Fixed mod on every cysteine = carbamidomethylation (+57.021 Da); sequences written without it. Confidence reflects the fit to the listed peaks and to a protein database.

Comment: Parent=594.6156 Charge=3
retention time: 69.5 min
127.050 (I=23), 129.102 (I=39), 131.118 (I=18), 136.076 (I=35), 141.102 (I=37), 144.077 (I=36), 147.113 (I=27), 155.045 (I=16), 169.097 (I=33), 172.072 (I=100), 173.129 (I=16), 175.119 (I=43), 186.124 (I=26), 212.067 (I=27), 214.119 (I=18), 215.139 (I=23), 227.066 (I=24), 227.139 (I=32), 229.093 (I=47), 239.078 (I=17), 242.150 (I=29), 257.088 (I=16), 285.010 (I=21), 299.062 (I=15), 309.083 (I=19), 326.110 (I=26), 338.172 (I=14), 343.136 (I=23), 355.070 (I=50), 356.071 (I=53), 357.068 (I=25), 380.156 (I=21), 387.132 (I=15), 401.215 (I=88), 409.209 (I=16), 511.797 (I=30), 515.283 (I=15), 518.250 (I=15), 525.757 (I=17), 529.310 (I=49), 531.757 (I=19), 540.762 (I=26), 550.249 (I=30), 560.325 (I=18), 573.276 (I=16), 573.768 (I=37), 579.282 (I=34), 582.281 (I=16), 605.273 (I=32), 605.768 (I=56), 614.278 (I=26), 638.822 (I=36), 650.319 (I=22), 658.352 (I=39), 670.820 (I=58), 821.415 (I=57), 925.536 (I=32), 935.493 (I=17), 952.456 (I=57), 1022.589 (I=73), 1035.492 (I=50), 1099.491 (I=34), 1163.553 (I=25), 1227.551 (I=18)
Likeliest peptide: NGGNVLQM[Oxidation]MYEKPER [95%]
Monoisotopic mass: 1780.8236 Da
Error: +0.7 ppm
Bond coverage: 12 of 14
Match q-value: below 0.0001
Protein's organism: Homo sapiens
Stretches of unproven order: N1-G2, P13-E14
Identified fragments: 175.12 = y1 +R; 401.22 = y3 +PE; 529.31 = y4 +K; 658.35 = y5 +E; 821.42 = y6 +Y; 952.46 = y7 +M; 1099.49 = y8 +M[Oxidation]; 550.25 = y8^2; 1227.55 = y9 +Q; 614.28 = y9^2; 670.82 = y10^2 +L; 172.07 = b2 +NG; 229.09 = b3 +G; 343.14 = b4 +N; 1035.49 = y8-64; 518.25 = y8-64^2; 1163.55 = y9-64; 582.28 = y9-64^2; 605.27 = y9-18^2; 605.77 = y9-17^2; 638.82 = y10-64^2; 155.05 = b2-17; 212.07 = b3-17; 326.11 = b4-17; 144.08 = a2; 186.12 = int NV-28; 214.12 = int NV; 242.15 = int LQ; 136.08 = immonium Y

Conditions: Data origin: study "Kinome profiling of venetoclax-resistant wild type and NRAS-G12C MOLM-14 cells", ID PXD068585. The specimen is from Homo sapiens. Sample details: strain: MOLM-14; material: cells; genotype: NRAS G12C; extract: multiplexed kinase inhibitor bead enrichment. Digestion enzyme: trypsin. Acquisition details: instrument Q Exactive HF, fragmentation HCD.